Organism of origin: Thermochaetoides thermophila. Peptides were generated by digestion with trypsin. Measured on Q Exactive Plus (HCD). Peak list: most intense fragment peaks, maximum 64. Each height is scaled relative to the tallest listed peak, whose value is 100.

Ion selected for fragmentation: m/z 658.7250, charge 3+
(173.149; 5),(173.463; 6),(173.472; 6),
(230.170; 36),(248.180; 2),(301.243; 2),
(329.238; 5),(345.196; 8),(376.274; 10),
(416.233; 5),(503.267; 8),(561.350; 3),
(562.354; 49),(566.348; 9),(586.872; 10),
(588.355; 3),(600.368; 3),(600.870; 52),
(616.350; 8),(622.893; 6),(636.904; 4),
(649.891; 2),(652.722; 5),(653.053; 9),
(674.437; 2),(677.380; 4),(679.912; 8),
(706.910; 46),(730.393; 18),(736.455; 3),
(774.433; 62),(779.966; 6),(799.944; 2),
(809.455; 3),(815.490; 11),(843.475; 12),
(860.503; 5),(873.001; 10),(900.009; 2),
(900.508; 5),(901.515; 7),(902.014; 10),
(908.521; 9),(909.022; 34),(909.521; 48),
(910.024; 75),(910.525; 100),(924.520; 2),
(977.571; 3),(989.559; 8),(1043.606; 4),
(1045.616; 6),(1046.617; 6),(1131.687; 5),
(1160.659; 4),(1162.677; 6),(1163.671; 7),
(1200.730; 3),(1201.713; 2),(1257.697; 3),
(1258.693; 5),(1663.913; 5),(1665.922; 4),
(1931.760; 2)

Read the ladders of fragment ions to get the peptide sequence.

The precursor ion (m/z 658.7250, charge 3+) has a neutral mass of 1973.153 Da.

y ladder (C-terminus first), start = water + proton (19.018):
y1 376.274: +357.256 = K(+229.16)
y2 562.354: +186.080 = W
y3 677.380: +115.026 = D
y4 774.433: +97.053 = P
y5 1131.687: +357.254 = K(+229.16)
The last y ion falls 842.47 short of MH+, which corresponds to residues not identified by this step

b ions: N-terminus first, starting mass one proton (1.007):
b1 345.196: +344.189 = D with the terminal +229.16
b2 416.233: +71.037 = A
b3 503.267: +87.034 = S
b4 616.350: +113.083 = L/I
b5 730.393: +114.043 = N
b6 843.475: +113.082 = L/I
b7 1200.730: +357.255 = K(+229.16)

The peptide in the match is [TMT6plex]-DASINIK[TMT6plex]PDWK[TMT6plex], at 1973.155 Da by calculation. The masses do not tell L from I, so that choice is not read from the ladders.

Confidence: 99%
Marked peaks: 376.274 y1; 562.354 y2; 677.380 y3; 774.433 y4; 1131.687 y5; 566.348 y5^2; 622.893 y6^2; 679.912 y7^2; 736.455 y8^2; 779.966 y9^2; 815.490 y10^2; 345.196 b1; 416.233 b2; 503.267 b3; 616.350 b4; 730.393 b5; 843.475 b6; 1200.730 b7; 600.870 b7^2; 706.910 b9^2; 799.944 b10^2; 588.355 a4; 652.722 parent-H2O^3; 653.053 parent-NH3^3; 230.170 cleaved tag